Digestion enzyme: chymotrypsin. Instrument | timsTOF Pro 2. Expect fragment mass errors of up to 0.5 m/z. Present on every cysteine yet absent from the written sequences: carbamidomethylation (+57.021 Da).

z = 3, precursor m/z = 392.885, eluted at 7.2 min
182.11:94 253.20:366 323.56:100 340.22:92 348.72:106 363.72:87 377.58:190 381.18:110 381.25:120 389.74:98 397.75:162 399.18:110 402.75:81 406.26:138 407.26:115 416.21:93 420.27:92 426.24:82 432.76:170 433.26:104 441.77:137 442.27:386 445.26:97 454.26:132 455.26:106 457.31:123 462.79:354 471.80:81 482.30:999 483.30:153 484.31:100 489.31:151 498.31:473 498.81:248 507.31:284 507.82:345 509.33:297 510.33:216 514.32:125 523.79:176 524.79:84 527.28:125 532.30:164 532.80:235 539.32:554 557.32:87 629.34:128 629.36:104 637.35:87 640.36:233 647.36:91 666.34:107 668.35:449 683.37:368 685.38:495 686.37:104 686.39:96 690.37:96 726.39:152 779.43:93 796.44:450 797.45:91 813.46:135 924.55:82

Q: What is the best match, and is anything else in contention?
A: IRPDGEKKAY
ID confidence: 0.99

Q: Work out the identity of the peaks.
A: 482.30 = b4, 539.32 = b5, 498.31 = b9++, 796.44 = b7, 668.35 = b6, 253.20 = y2, 462.79 = b8++, 509.33 = y4, 532.30 = y9++, 483.30 = b4 M+1, 381.25 = y3, 182.11 = y1, 797.45 = b7 M+1, 924.55 = b8

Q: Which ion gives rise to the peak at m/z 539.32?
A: m/z 539.32 is labelled b5, which refers to the first 5 residues (IRPDG), charge 1+.